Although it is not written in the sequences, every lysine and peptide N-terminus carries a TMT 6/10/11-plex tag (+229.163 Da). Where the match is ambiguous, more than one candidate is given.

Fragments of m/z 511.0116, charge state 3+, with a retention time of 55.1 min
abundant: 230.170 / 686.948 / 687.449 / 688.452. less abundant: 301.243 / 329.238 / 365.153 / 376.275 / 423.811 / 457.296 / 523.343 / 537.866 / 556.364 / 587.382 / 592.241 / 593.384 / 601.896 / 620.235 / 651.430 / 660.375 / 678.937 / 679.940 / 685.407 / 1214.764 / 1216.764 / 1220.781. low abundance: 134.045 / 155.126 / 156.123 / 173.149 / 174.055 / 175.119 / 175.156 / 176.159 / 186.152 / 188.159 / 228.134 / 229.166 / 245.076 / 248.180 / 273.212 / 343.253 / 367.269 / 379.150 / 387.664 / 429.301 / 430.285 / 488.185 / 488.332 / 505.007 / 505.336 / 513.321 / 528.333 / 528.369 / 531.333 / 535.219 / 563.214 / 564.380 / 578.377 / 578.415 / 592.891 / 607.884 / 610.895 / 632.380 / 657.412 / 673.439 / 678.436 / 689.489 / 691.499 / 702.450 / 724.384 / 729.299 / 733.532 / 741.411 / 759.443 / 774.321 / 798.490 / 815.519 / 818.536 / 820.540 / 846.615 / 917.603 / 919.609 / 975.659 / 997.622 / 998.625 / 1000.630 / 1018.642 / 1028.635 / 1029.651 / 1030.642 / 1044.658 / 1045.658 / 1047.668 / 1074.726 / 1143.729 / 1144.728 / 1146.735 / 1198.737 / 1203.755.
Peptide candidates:
  VQVELKK, 55%
  VQVLEKK, 15%
Marked peaks under the best match: 376.275: y1 | 733.532: y2 | 367.269: y2^2 | 846.615: y3 | 423.811: y3^2 | 975.659: y4 | 488.332: y4^2 | 1074.726: y5 | 537.866: y5^2 | 601.896: y6^2 | 329.238: b1 | 457.296: b2 | 556.364: b3 | 685.407: b4 | 798.490: b5 | 578.377: b6^2 | 592.891: y6-H2O^2 | 593.384: y6-NH3^2 | 301.243: a1 | 429.301: a2 | 528.369: a3 | 657.412: a4 | 505.007: prec-H2O^3 | 505.336: prec-NH3^3 | 230.170: whole tag

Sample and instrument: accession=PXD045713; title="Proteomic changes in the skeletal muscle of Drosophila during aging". Species of origin: Drosophila melanogaster. Conditions of this sample: run type: fraction series; strain: w1118; material: thorax (skeletal muscle), male; mixed conditions: age 1 week and 8 weeks; fraction: 3. Enzyme: trypsin. Fragmentation was carried out by HCD, with Orbitrap Fusion as the instrument.